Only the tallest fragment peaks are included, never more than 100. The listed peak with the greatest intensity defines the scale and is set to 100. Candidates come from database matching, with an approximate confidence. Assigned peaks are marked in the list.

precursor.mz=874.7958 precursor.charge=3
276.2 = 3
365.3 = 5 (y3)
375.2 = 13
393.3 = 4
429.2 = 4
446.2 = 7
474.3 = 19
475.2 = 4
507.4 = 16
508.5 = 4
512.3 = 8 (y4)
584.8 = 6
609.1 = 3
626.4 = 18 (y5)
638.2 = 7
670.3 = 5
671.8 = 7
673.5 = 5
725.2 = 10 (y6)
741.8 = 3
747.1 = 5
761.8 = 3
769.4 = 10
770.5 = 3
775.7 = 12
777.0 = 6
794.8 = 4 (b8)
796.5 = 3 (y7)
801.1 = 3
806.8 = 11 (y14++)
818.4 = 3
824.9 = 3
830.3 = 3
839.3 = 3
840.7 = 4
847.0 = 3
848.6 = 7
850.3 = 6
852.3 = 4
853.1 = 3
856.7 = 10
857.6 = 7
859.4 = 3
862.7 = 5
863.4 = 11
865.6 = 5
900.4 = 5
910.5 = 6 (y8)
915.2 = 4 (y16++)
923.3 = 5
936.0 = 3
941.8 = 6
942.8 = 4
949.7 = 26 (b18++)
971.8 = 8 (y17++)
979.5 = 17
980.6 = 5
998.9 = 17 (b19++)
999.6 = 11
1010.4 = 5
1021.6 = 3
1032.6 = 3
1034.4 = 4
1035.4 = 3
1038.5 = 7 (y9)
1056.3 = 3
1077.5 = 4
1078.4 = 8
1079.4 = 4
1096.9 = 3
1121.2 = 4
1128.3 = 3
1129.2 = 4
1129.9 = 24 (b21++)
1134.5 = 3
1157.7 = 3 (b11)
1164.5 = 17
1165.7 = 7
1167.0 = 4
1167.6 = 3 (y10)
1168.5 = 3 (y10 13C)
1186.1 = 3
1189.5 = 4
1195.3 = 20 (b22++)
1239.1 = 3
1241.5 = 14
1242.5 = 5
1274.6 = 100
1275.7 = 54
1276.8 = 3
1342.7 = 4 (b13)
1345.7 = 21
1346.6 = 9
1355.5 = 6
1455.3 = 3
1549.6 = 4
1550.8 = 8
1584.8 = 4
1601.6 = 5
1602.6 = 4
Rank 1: VQGALLVLESFNALEQNAVNFMSK, 0.90
Modifications: none; Chemical formula: C117H188N30O36S; Share of listed intensity explained: 23%; Measured neutral mass: 2621.366 Da

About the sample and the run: Organisms in this study: Bathymodiolus thermophilus and Bathymodiolus azoricus. Conditions of this sample: material: gill tissue. The protein sample was treated with trypsin for digestion. Low-resolution MS/MS; allow 0.5 m/z on fragment masses.